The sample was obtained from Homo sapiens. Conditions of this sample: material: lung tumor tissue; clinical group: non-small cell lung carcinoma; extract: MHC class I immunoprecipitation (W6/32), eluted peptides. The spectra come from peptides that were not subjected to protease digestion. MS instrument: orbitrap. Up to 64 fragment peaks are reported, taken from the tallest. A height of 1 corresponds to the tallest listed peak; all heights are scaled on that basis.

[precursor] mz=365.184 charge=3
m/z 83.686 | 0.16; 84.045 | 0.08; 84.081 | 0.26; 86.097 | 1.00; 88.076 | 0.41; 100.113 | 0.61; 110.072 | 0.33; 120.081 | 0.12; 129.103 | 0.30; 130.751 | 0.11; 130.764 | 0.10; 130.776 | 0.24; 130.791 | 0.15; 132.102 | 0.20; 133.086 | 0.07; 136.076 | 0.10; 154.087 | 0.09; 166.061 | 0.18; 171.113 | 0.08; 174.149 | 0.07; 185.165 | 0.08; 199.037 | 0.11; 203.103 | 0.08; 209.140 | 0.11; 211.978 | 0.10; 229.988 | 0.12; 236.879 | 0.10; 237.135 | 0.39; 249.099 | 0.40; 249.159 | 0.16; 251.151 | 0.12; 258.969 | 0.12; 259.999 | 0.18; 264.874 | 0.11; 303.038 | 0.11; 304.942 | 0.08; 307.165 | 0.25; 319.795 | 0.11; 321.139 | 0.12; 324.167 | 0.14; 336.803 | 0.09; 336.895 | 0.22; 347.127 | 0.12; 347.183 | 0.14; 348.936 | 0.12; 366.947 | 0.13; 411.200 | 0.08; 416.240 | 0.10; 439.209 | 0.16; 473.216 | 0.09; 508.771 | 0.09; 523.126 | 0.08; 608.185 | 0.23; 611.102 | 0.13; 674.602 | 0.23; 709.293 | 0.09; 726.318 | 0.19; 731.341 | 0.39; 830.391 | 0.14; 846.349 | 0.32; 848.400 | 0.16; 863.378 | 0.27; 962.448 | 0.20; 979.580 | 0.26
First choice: VHSSVHSNNL
Reliability: high
Mods: none; Theoretical neutral mass: 1092.5312 Da; Explained intensity: 24%; Bonds covered: 5 of 9; From protein: Transport and Golgi organization protein 1 homolog (MIA3, Q5JRA6); Position in protein: 495-504; Protein's organism: Homo sapiens
Peak identities:
m/z 83.686 | 0.16 ?; 84.045 | 0.08 ?; 84.081 | 0.26 ?; 86.097 | 1.00 imm(L/I); 88.076 | 0.41 ?; 100.113 | 0.61 ?; 110.072 | 0.33 imm(H); 120.081 | 0.12 ?; 129.103 | 0.30 ?; 130.751 | 0.11 ?; 130.764 | 0.10 ?; 130.776 | 0.24 ?; 130.791 | 0.15 ?; 132.102 | 0.20 y1; 133.086 | 0.07 ?; 136.076 | 0.10 ?; 154.087 | 0.09 ?; 166.061 | 0.18 ?; 171.113 | 0.08 ?; 174.149 | 0.07 ?; 185.165 | 0.08 ?; 199.037 | 0.11 ?; 203.103 | 0.08 ?; 209.140 | 0.11 a2; 211.978 | 0.10 ?; 229.988 | 0.12 ?; 236.879 | 0.10 ?; 237.135 | 0.39 b2; 249.099 | 0.40 ?; 249.159 | 0.16 ?; 251.151 | 0.12 ?; 258.969 | 0.12 ?; 259.999 | 0.18 ?; 264.874 | 0.11 ?; 303.038 | 0.11 ?; 304.942 | 0.08 ?; 307.165 | 0.25 ?; 319.795 | 0.11 ?; 321.139 | 0.12 ?; 324.167 | 0.14 b3; 336.803 | 0.09 ?; 336.895 | 0.22 ?; 347.127 | 0.12 ?; 347.183 | 0.14 ?; 348.936 | 0.12 ?; 366.947 | 0.13 ?; 411.200 | 0.08 b4; 416.240 | 0.10 ?; 439.209 | 0.16 ?; 473.216 | 0.09 b9-NH3^2; 508.771 | 0.09 ?; 523.126 | 0.08 ?; 608.185 | 0.23 ?; 611.102 | 0.13 ?; 674.602 | 0.23 ?; 709.293 | 0.09 ?; 726.318 | 0.19 ?; 731.341 | 0.39 ?; 830.391 | 0.14 b8-H2O; 846.349 | 0.32 ?; 848.400 | 0.16 b8; 863.378 | 0.27 ?; 962.448 | 0.20 b9; 979.580 | 0.26 ?